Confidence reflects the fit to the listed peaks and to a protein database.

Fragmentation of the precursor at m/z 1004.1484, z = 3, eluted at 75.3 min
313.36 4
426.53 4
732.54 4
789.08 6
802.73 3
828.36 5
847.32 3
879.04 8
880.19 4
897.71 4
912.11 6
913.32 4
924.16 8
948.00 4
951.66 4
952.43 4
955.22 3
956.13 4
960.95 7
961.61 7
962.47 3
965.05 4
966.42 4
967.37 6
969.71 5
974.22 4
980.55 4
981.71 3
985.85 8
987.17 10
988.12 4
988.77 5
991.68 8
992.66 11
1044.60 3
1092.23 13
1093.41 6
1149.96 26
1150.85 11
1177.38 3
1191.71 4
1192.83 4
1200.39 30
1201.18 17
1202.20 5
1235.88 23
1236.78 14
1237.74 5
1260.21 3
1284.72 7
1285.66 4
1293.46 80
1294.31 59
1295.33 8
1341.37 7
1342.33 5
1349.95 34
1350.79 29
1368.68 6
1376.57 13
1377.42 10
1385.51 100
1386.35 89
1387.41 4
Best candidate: IQAIDATDSC[Carbamidomethyl]IMDIGLDHMVGLEHVEK [90%]
Modified residues: carbamidomethylation on C10 | Formula: C127H208N34O44S3 | Theoretical neutral mass: 3009.4246 Da | Matched intensity: 45% | Bonds covered: 10 of 26 | Stretches of unproven order: I1-Q2, I4-D5, S9-I11, M12-D13, G15-H18, M19-K27
Marked peaks: [(732.54, "y13(2+)"), (789.08, "y14(2+)"), (912.11, "y16(2+)"), (1092.23, "y19(2+)"), (1149.96, "y20(2+)"), (1200.39, "y21(2+)"), (1235.88, "y22(2+)"), (1349.95, "y24(2+)"), (1385.51, "y25(2+)"), (924.16, "y25(3+)"), (313.36, "b3"), (828.36, "b8"), (985.85, "b18(2+)"), (1293.46, "y11 or y23(2+)"), (1376.57, "y25-H2O(2+) or y25-NH3(2+)")]

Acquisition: The sample comes from Mus musculus. Conditions of this sample: run type: fraction series; material: brain; extract: whole proteome, in-gel tryptic digest; fraction: 11. The digesting enzyme was trypsin. The instrument was LTQ Orbitrap, and the fragmentation method was CID. Fragment m/z values are accurate only to about 0.5.